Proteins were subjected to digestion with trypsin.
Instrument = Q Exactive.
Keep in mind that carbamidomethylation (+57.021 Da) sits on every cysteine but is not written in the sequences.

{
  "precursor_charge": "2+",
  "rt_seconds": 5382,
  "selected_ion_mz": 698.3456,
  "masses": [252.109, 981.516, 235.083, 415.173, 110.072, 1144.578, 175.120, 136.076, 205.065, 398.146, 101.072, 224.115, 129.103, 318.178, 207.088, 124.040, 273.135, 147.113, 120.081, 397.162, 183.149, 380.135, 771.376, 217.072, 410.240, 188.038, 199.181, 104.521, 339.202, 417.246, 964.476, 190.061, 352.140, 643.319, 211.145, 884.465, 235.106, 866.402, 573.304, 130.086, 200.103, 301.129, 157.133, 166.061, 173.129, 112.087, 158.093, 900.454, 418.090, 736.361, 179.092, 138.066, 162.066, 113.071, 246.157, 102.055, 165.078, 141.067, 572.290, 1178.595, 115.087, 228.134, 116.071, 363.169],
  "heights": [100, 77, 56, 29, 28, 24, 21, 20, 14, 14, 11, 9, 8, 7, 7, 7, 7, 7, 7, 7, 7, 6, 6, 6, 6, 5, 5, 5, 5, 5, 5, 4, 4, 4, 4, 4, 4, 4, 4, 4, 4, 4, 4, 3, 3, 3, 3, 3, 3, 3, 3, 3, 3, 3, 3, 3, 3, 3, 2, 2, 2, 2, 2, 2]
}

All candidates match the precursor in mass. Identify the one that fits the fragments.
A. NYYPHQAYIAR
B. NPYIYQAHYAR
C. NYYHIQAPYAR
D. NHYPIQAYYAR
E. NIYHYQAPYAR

D
b and y ions matched: 2 for A, 2 for B, 2 for C, 10 for D and 3 for E.

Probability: 99%
Peak assignments: y1 175.12, y2 246.16, y4 572.29, y5 643.32, y6 771.38, y7 884.47, y8 981.52, y9 1144.58, b2 252.11, b3 415.17, y1-17 158.09, b2-17 235.08, b3-18 397.16, b3-17 398.15, a2 224.12, internal PI-28 183.15, internal QA 200.10, internal PI 211.15, internal AY 235.11, internal HY-28 273.14, internal HY 301.13, internal PIQ 339.20, internal QAY 363.17, internal PIQA 410.24, internal PIQAY 573.30, imm(Q) 101.07, imm(H) 110.07, imm(R-17) 112.09, imm(Y) 136.08